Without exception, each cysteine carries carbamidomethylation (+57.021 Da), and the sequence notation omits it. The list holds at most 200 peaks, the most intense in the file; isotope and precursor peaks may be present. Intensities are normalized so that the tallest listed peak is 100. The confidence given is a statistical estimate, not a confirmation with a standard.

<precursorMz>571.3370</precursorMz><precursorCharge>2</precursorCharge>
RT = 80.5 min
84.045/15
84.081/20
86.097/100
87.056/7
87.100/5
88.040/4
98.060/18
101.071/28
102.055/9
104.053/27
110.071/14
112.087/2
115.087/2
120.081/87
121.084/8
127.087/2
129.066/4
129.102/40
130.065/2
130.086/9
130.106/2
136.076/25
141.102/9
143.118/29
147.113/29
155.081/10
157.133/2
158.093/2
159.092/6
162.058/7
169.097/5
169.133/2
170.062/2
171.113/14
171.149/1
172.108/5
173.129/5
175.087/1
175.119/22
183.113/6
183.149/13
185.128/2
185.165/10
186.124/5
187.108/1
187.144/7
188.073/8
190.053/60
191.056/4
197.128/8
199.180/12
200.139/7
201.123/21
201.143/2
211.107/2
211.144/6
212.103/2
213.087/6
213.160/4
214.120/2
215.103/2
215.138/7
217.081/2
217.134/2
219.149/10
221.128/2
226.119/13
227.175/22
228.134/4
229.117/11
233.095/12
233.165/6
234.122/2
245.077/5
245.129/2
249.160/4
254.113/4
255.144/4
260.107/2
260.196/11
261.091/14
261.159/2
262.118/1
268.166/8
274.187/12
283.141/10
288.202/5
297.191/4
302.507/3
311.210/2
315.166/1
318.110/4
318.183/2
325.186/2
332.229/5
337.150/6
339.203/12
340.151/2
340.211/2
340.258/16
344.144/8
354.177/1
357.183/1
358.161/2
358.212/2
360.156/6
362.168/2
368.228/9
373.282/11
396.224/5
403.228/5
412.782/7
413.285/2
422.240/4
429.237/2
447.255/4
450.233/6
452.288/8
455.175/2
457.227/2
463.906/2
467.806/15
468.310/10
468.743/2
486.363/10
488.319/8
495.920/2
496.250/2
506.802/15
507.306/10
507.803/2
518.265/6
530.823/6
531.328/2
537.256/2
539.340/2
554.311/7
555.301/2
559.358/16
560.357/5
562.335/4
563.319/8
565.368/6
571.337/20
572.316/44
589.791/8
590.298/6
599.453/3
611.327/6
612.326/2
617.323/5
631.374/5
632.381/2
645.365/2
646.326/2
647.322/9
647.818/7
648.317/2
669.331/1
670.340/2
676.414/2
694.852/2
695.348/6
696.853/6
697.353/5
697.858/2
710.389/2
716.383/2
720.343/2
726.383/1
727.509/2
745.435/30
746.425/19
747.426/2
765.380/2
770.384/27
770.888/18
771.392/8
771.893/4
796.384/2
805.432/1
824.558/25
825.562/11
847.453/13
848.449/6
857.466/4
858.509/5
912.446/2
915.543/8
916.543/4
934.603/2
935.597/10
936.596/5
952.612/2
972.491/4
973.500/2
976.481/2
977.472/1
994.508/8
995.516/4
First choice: (+42.01)-M(+15.99)QPQIILLK (very high, 99%)
Modified residues: acetylation on the N-terminus and oxidation on M1 | Backbone bonds with an ion: 8 of 8 | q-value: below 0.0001 | Measured neutral mass: 1140.659 Da | Residues the ladder does not order: none
Matched peaks:
y1: 147.113
y2: 260.196
y3: 373.282
y4: 486.363
y5: 599.453
y6: 727.509
y7: 824.558
y7++: 412.782
y8: 952.612
b1: 190.053
b2: 318.110
y1-H2O: 129.102
y1-NH3: 130.086
y8-NH3: 935.597
b2-CH4SO: 254.113
a1: 162.058
precursor-H2O++: 562.335
precursor++: 571.337
internal PQI: 339.203
internal IIL: 340.258
internal QPQ: 354.177
internal PQII: 452.288
internal PQIIL: 565.368
Q-NH3 immonium: 84.045
K-NH3 immonium: 84.081
L/I immonium: 86.097
Q immonium: 101.071
M immonium: 104.053
L/I immonium iso1: 87.100
y1-H2O iso1: 130.106
b1 iso1: 191.056
y7++ iso1: 413.285
y7 iso1: 825.562
y8-NH3 iso1: 936.596
Probably mixed in: AGPGLWASLIR (2+, m/z 570.83): b2 129.066, y1 175.119, b3 226.119, b4 283.141, y2 288.202, b5 396.224, y4 488.319, y5 559.358, y6 745.435, y8 915.543

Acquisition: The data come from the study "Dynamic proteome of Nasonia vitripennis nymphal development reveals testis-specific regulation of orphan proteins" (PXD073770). The sample derives from Nasonia vitripennis. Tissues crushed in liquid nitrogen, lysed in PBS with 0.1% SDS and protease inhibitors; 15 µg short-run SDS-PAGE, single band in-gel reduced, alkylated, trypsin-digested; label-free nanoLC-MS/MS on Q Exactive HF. Digestion protease: trypsin. Instrument = Q Exactive HF.